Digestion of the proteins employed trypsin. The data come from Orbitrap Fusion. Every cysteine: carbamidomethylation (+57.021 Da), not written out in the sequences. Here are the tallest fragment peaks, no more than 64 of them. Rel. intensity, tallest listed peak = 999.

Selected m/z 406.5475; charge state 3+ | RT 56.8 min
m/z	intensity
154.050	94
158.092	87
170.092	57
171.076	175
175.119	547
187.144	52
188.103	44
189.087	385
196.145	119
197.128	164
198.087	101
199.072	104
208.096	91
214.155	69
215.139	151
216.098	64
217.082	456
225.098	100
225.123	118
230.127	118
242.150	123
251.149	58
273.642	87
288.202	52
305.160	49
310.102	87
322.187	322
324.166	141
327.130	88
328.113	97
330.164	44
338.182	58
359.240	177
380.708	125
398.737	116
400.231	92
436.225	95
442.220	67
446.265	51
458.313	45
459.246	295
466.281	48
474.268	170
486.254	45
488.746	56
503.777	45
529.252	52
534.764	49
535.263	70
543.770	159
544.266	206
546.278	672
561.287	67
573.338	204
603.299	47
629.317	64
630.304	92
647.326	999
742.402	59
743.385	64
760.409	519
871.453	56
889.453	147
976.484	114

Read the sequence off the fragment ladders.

The precursor has m/z 406.5475 and charge 3+, which gives a neutral mass of 1216.621 Da.

Starting from water plus a proton (19.018), the y series reads from the C-terminus:
y1 175.119: +156.101 = R
y2 322.187: +147.068 = F
y3 459.246: +137.059 = H
y4 546.278: +87.032 = S
y5 647.326: +101.048 = T
y6 760.409: +113.083 = L/I
y7 889.453: +129.044 = E
y8 976.484: +87.031 = S
Step from the final y ion to the whole peptide (MH+): 241.14 = perhaps L/I + Q (order unknown)

From these steps alone: <gap 241.14>SELTSHFR. Any L could be I.

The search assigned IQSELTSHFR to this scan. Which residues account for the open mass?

241.14: IQ, 241.143 by calculation
Whole peptide: calculated 1216.620 Da, measured 1216.621.

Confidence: 99%
Fragment assignments: 175.119 = y1; 322.187 = y2; 459.246 = y3; 230.127 = y3++; 546.278 = y4; 273.642 = y4++; 647.326 = y5; 324.166 = y5++; 760.409 = y6; 380.708 = y6++; 889.453 = y7; 976.484 = y8; 488.746 = y8++; 242.150 = b2; 158.092 = y1-NH3; 305.160 = y2-NH3; 442.220 = y3-NH3; 529.252 = y4-NH3; 629.317 = y5-H2O; 630.304 = y5-NH3; 742.402 = y6-H2O; 743.385 = y6-NH3; 436.225 = y7-H2O++; 543.770 = y9-H2O++; 544.266 = y9-NH3++; 225.123 = b2-NH3; 214.155 = a2; 171.076 = internal-TS-H2O; 187.144 = internal-LT-CO; 188.103 = internal-QS-CO; 189.087 = internal-TS; 197.128 = internal-LT-H2O; 198.087 = internal-QS-H2O; 199.072 = internal-SE-H2O; 215.139 = internal-LT; 216.098 = internal-QS; 217.082 = internal-SE; 225.098 = internal-SH; 330.164 = internal-SEL